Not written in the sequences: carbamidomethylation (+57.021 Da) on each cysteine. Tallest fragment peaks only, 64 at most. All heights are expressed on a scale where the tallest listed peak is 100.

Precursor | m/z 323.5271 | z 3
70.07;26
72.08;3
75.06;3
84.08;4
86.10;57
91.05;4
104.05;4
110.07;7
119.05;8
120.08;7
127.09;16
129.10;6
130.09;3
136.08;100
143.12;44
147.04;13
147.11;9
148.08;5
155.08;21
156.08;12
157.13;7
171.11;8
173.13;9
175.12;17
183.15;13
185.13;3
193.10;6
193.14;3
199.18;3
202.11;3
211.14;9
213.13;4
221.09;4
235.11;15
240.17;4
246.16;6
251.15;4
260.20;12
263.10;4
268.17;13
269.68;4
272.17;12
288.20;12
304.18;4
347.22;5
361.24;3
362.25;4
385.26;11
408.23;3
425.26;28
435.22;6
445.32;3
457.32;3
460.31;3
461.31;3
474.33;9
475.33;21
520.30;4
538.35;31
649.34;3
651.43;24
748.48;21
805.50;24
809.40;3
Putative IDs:
- YGPLLHLR (strong)
- YGPILHLR (very weak)
Mods: none
Intensity explained: 60%
Observed mass: 967.559 Da
Fragment annotation under the best match:
70.07;26 "immonium P"
72.08;3 "n/a"
75.06;3 "n/a"
84.08;4 "n/a"
86.10;57 "immonium L/I"
91.05;4 "n/a"
104.05;4 "n/a"
110.07;7 "immonium H"
119.05;8 "n/a"
120.08;7 "n/a"
127.09;16 "internal GP-CO"
129.10;6 "n/a"
130.09;3 "n/a"
136.08;100 "immonium Y"
143.12;44 "n/a"
147.04;13 "n/a"
147.11;9 "n/a"
148.08;5 "n/a"
155.08;21 "internal GP"
156.08;12 "n/a"
157.13;7 "n/a"
171.11;8 "n/a"
173.13;9 "n/a"
175.12;17 "y1"
183.15;13 "internal PL-CO"
185.13;3 "n/a"
193.10;6 "a2"
193.14;3 "n/a"
199.18;3 "n/a"
202.11;3 "n/a"
211.14;9 "internal PL"
213.13;4 "y3²⁺"
221.09;4 "b2"
235.11;15 "n/a"
240.17;4 "n/a"
246.16;6 "n/a"
251.15;4 "internal LH"
260.20;12 "n/a"
263.10;4 "n/a"
268.17;13 "internal GPL"
269.68;4 "y4²⁺"
272.17;12 "n/a"
288.20;12 "y2"
304.18;4 "n/a"
347.22;5 "n/a"
361.24;3 "n/a"
362.25;4 "n/a"
385.26;11 "n/a"
408.23;3 "y3-NH3"
425.26;28 "y3"
435.22;6 "n/a"
445.32;3 "n/a"
457.32;3 "n/a"
460.31;3 "n/a"
461.31;3 "n/a"
474.33;9 "n/a"
475.33;21 "n/a"
520.30;4 "n/a"
538.35;31 "y4"
649.34;3 "n/a"
651.43;24 "y5"
748.48;21 "y6"
805.50;24 "y7"
809.40;3 "n/a"

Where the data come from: The origin of the sample is Arabidopsis thaliana. Sample conditions: strain: Col-0; material: root; treatment: biotin 150 µM, 1 h; extract: streptavidin pull-down of biotinylated proteins. The protein sample was treated with trypsin for digestion. Spectrometer: Q Exactive HF. Note that fragments of known charge are reported as if singly charged.